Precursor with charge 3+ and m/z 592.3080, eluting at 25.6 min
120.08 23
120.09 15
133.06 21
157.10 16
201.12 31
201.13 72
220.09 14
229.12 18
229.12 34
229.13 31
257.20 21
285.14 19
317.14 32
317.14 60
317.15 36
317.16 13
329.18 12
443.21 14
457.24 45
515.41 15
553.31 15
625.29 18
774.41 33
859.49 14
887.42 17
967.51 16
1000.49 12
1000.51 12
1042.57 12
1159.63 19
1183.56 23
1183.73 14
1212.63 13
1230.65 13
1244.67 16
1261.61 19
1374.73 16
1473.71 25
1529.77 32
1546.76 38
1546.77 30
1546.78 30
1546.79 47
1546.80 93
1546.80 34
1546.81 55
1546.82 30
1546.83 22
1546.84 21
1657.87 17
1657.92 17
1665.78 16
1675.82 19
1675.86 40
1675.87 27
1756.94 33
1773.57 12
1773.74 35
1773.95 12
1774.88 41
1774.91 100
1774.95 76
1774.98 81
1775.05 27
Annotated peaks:
- 133.06: y1
- 220.09: y2
- 317.14: y3
- 1000.51: y9
- 1261.61: y11
- 1374.73: y12
- 1546.80: y14
- 1675.86: y15
- 229.12: b2
- 1529.77: y14-17
- 201.13: a2
- 1774.91: prec
- 120.08: immonium F
Hits:
* VEATLNFLKAHFSPSN [99%]
Matched intensity: 26%; Bonds covered: 8 of 15; Protein: Sulfhydryl oxidase 1 (QSOX1, O00391); Taxon: Homo sapiens; Residues the ladder does not order: A3-T4, N6-F7, L8-S13

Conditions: Taxon: Homo sapiens. HLA-DQ-bound peptides were purified with an HLA-DQ-specific antibody from 16 HLA-homozygous B lymphoblastoid cell lines covering 14 frequent HLA-DQ molecules. The data were used to train and evaluate a peptide presentation predictor and to test whether trans-only HLA-DQ alpha/beta variants contribute to the HLA-DQ immunopeptidome. Each cell line's eluate was fractionated by reversed-phase HPLC, and each fraction was run separately. Conditions of this sample: run type: fraction series; strain: IHW09072; material: HLA-homozygous B lymphoblastoid cells; medium: RPMI with 15% fetal bovine serum and sodium pyruvate; extract: HLA-DQ-bound peptides (SPVL3 antibody affinity eluate); fraction: RP-HPLC fraction 23. Enzyme field: none; sample not digested. Analysis was carried out on TripleTOF 5600.